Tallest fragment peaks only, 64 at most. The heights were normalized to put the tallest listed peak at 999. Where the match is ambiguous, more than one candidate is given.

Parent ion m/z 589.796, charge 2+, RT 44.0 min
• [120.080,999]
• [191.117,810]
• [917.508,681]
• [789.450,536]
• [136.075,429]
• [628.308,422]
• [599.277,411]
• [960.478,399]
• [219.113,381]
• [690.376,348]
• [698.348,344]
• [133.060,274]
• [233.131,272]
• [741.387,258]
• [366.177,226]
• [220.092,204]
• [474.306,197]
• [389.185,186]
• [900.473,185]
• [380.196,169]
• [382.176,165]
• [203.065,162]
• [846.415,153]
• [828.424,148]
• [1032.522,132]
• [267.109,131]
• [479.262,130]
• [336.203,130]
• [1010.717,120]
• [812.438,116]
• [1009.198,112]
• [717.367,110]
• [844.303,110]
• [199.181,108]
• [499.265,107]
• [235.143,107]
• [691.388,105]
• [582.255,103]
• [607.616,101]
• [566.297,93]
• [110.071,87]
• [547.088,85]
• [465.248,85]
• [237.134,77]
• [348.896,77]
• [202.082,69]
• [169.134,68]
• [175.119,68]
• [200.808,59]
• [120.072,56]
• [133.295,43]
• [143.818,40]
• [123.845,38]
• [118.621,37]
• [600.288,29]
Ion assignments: 110.07 imm. H, 120.08 imm. F, 133.06 y1, 136.08 imm. Y, 191.12 a2, 202.08 y2-H2O, 203.07 y2-NH3, 219.11 b2, 220.09 y2, 237.13 int(VH), 267.11 int(HE), 336.20 int(VVH), 366.18 int(VHE), 382.18 b3, 465.25 int(VVHE), 479.26 int(VHEL), 499.27 int(YVVH), 582.26 y5-NH3, 599.28 y5, 698.35 y6, 717.37 b6, 846.42 b7, 960.48 y8
Matches: {"FAYVVHELSN": "99%"}
Theoretical neutral mass: 1177.5768 Da | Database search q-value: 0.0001 | Termini: one end was not made by the enzyme | Residues the ladder does not order: F1-A2

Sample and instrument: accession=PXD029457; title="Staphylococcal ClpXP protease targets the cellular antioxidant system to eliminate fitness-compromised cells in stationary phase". The sample was sourced from Staphylococcus aureus. Proteins were subjected to digestion with trypsin. MS/MS acquired on Orbitrap Fusion Lumos.